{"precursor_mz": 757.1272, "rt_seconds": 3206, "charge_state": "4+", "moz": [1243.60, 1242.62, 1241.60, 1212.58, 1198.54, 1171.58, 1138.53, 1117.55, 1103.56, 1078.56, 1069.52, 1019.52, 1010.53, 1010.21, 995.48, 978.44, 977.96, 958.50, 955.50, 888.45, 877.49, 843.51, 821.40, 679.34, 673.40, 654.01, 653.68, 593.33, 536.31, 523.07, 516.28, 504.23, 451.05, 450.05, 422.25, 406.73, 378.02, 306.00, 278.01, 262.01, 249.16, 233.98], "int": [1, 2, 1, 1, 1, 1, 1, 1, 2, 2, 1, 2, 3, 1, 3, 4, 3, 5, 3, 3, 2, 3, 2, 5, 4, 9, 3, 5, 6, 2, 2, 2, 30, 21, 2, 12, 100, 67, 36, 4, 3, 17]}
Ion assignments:
ion	m/z
y6	673.40
y8 +GI	843.51
y8(2+)	422.25
y10(2+) +ID	536.31
y18(2+)	995.48
b5	504.23
b8 +VFA	821.40
b18(2+)	977.96
b10-NH3	1019.52
Proposed sequence: HGATHVFASKESEITDEDIDGILERGAK (0.60)
Neutral mass: 3024.480 Da

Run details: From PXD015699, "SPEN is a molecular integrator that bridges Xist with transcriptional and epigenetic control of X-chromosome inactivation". Species: Mus musculus. Experimental condition: material: nuclear extract; extract: GFP-trap immunoprecipitate. Digested with trypsin. Instrument and fragmentation method: Q Exactive HF-X, HCD.